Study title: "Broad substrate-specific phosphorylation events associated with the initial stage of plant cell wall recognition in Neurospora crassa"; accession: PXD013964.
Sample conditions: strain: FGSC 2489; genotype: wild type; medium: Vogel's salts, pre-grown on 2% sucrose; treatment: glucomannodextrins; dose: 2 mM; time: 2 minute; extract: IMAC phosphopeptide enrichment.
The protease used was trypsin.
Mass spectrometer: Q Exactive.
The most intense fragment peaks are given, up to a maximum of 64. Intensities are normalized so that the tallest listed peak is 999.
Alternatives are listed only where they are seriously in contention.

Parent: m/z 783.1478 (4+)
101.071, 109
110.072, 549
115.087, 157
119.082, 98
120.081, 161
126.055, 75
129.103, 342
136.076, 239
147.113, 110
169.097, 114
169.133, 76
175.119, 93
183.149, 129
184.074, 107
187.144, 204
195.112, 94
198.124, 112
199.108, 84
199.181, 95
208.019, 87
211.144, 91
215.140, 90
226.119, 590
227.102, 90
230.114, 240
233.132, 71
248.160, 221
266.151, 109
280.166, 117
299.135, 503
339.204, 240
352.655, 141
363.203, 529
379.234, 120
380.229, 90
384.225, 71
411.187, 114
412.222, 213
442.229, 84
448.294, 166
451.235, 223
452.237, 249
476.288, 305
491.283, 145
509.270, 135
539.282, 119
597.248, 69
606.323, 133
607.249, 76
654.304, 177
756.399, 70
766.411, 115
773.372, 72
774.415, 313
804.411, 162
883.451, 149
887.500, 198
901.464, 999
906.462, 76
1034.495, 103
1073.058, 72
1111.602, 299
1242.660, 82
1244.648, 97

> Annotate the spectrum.
y1 +K 147.113
y2 +T 248.160
y4 +KD 491.283
y7 +PTD 804.411
y8 +P 901.464
y8^2+ 451.235
y10 +PI 1111.602
y19^2+ 1073.058
b2 +TQ 230.114
b5 +S(ph)LP 607.249
y1-H2O 129.103
y8-H2O 883.451
y8-H2O^2+ 442.229
b3-H3PO4 299.135
b4-H3PO4 412.222
b5-H3PO4 509.270
b6-H3PO4 606.323
b8-H3PO4 774.415
b9-H3PO4 887.500
int PA 169.097
int LP-CO 183.149
int PP 195.112
int PQ-CO 198.124
int PT 199.108
int LP 211.144
int PQ 226.119
int PPA 266.151
int LPQ 339.204
int PPPA 363.203
int PPAL 379.234
int PPTD 411.187
int PPPAL 476.288
int PPTDK 539.282
Imm-Q 101.071
Imm-H 110.072

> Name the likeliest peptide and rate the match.
TQS(ph)LPPPALPQLVAEQHMPIPPTDKDTK - 0.90; else T(ph)QSLPPPALPQLVAEQHMPIPPTDKDTK - 0.05
The fragments leave the site open.

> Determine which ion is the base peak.
The annotation at m/z 901.464 is y8, which stands for the last 8 residues (PPTDKDTK), charge 1+.

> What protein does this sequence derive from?
Nucleolar essential protein 1 (NCU02428, V5IKE3), residues 19 to 46.

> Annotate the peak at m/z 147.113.
The peak at m/z 147.113 belongs to y1, i.e. the last residue (K), charge 1+.